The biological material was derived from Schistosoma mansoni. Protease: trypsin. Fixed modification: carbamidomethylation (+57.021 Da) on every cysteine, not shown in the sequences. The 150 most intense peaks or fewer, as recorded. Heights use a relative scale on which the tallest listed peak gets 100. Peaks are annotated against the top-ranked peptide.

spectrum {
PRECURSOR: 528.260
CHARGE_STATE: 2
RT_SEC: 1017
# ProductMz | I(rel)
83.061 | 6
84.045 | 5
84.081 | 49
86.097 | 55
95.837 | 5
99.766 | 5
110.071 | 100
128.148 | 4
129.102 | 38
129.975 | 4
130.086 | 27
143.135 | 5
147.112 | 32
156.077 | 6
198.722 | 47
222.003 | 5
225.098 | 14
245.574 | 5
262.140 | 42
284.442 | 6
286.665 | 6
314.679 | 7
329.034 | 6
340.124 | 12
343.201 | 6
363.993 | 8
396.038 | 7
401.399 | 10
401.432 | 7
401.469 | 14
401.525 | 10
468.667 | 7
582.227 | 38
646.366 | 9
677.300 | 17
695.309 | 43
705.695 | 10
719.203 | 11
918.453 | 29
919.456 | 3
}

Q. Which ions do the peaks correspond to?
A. imm H at 110.071 | imm L/I at 86.097 | imm K-NH3 at 84.081 | b6 at 695.309 | y2 at 262.140 | b5 at 582.227 | y1-H2O at 129.102 | y1 at 147.112 | y8 at 918.453 | y1-NH3 at 130.086 | b6-H2O at 677.300 | b2 at 225.098 | b3 at 340.124 | y3-H2O at 343.201 | imm Q-NH3 at 84.045 | y8 13C at 919.456

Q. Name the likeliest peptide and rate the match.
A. HSDQNLVDK
Conf.: secure, 99%

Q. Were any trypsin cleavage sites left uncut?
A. Count: 0.

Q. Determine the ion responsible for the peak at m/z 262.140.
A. m/z 262.140 corresponds to y2, i.e. the last 2 residues (DK), charge 1+.

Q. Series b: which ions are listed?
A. b2, b3, b5 and b6.